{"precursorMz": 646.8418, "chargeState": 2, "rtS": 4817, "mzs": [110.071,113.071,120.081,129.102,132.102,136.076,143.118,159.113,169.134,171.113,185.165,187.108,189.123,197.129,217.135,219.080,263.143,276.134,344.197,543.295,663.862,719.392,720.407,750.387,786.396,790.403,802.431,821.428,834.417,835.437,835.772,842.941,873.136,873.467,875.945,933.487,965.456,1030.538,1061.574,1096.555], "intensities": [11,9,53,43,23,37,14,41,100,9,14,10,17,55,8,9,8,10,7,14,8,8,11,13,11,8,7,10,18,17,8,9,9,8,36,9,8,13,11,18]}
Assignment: PVFQAKMLDML, 0.99
Elemental formula: C59H97N13O15S2 | Monoisotopic mass: 1291.6669 Da | Mass error: +1.7 ppm | Explained intensity: 45% | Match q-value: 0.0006 | From protein: 26S proteasome non-ATPase regulatory subunit 14 (PSMD14, O00487) | Organism: Homo sapiens | Order not shown by the fragments: P1-V2, K6-M7, L8-D9
Peak annotations:
120.081: imm F
132.102: y1
169.134: a2
197.129: b2
263.143: y2
276.134: int. FQ
344.197: b3
543.295: b5
750.387: y6
802.431: b7
821.428: y7
1030.538: b9
1096.555: y9

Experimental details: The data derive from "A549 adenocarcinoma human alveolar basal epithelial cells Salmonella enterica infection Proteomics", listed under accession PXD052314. Species in the dataset: Escherichia coli and Homo sapiens. The sample: strain: A549; material: cells. The peptides were analyzed without enzymatic digestion. Instrument: Orbitrap Exploris 480, HCD.